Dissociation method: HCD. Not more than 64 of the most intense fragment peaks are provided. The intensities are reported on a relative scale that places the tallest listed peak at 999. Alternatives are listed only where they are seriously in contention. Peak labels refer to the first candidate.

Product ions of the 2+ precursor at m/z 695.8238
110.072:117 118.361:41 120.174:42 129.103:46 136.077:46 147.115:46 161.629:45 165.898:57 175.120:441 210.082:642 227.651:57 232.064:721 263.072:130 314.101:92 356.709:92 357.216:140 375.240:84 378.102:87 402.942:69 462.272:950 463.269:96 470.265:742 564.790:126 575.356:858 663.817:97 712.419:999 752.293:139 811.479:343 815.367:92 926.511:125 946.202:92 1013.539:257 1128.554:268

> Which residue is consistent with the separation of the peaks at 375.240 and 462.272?
The gap equals 87.032 and corresponds to serine (S), which has a residue mass of 87.032.

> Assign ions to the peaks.
110.072 H immonium, 175.120 y(1), 263.072 b(2), 314.101 b(3)-CH4SO, 356.709 y(6)(2+), 375.240 y(3), 378.102 b(3), 462.272 y(4), 564.790 y(10)(2+), 575.356 y(5), 712.419 y(6), 752.293 b(7)-CH4SO, 811.479 y(7), 926.511 y(8), 1013.539 y(9), 1128.554 y(10)

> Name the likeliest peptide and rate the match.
{"M[+15.9949]DDSDVHISSLR": 0.99}

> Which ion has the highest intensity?
That peak, m/z 712.419, is y(6): the last 6 residues (HISSLR), charge 1+.

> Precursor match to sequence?
theoretical_mz=695.8170; error=+9.8 ppm.